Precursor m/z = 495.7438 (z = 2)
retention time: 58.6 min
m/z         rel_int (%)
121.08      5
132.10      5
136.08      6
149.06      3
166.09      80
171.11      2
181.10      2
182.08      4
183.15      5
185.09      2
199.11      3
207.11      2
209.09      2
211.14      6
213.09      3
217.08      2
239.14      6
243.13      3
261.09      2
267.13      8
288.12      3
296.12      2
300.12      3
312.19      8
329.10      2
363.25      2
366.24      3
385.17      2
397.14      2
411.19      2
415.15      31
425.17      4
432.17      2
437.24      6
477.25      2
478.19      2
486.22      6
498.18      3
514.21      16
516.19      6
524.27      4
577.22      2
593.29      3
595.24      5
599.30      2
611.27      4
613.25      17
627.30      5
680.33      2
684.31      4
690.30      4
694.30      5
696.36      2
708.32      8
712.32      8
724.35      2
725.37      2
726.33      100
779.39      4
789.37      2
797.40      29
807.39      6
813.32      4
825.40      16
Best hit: EPSEAPITF 99%
Molecular formula: C45H67N9O16
Share of listed intensity explained: 39%
Backbone bonds with an ion: 4 of 8
Order taken from the database: E1-A5
Peak identities:
166.09	y1
199.11	a2
209.09	b2-H2O
267.13	y2
288.12	internal SEA
296.12	b3-H2O
312.19	internal PIT
385.17	internal PSEA
425.17	b4-H2O
486.22	a5
514.21	b5
611.27	b6
696.36	a7
724.35	b7
797.40	a8
807.39	b8-H2O
825.40	b8

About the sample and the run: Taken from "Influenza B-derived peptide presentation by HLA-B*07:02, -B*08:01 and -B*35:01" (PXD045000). The sample material stems from Homo sapiens. Experimental condition: strain: C1R.B*35:01; material: B-lymphoblastoid cells; genotype: transfected with HLA-B*35:01; treatment: uninfected; extract: HLA class I peptides immunopurified with W6/32 antibody; fraction: pool 9. Protease treatment was omitted before the peptides were measured. The measurements were made on Q Exactive.